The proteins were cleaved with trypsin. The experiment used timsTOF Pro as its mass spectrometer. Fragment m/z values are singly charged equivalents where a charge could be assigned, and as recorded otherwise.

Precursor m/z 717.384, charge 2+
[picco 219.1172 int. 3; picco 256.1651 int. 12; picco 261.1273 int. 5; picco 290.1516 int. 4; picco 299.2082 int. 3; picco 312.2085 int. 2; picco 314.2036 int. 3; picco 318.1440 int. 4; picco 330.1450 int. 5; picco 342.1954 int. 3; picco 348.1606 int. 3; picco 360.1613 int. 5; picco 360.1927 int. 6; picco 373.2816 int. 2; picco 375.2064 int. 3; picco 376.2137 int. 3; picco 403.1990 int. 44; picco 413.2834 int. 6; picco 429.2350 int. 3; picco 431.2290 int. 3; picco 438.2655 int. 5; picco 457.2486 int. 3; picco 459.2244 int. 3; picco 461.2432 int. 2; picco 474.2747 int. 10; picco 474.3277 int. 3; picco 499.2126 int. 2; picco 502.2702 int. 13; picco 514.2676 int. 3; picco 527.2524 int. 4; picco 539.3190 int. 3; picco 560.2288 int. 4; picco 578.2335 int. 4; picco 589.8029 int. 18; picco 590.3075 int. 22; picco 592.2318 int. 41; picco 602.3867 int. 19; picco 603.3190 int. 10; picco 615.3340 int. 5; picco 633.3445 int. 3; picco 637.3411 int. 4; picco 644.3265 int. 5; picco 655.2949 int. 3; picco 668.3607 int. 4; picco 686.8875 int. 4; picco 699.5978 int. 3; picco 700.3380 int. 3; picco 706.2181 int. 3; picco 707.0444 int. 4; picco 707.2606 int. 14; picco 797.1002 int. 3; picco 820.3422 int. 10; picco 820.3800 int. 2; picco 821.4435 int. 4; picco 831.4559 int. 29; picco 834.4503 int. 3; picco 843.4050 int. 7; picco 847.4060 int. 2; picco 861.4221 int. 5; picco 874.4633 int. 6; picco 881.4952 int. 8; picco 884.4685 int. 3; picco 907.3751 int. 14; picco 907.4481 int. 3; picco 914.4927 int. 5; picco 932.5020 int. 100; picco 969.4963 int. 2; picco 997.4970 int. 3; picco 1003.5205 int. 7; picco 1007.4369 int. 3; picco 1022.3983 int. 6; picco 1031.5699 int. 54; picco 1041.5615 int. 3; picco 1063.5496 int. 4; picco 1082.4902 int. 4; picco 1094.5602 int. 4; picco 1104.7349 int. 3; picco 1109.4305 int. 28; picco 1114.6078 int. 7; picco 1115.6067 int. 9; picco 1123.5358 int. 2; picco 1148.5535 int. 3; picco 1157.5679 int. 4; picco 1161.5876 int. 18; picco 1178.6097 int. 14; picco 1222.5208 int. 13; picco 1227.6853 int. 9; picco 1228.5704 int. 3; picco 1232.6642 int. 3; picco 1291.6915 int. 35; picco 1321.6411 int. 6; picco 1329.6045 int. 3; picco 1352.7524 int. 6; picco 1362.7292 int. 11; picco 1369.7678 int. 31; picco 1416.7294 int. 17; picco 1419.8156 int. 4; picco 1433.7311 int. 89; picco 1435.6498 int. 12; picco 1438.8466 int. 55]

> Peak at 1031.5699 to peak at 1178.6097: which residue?
The match is methionine (M) with oxidation: gap 147.0398, residue mass 147.0354.

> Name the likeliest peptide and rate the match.
AALM(ox)VTNDGATILK (confident)

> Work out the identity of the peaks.
b3 256.1651
int. M(ox)VT-18 330.1450
int. M(ox)VT 348.1606
int. LM(ox)V 360.1927
y3 373.2816
a4 375.2064
b4 403.1990
int. ALM(ox)V 431.2290
int. LM(ox)VT 461.2432
a5 474.2747
y4 474.3277
b5 502.2702
b6-64 539.3190
y11^2+ 589.8029
y11^2+ 13C 590.3075
y6 602.3867
b6 603.3190
y12-18^2+ 637.3411
b7-17 700.3380
y8 831.4559
y9-18 914.4927
y9 932.5020
b11-64 997.4970
y10 1031.5699
y11-64 1114.6078
y11-64 13C 1115.6067
y11-17 1161.5876
y11 1178.6097
y12-64 1227.6853
y12 1291.6915
y13 1362.7292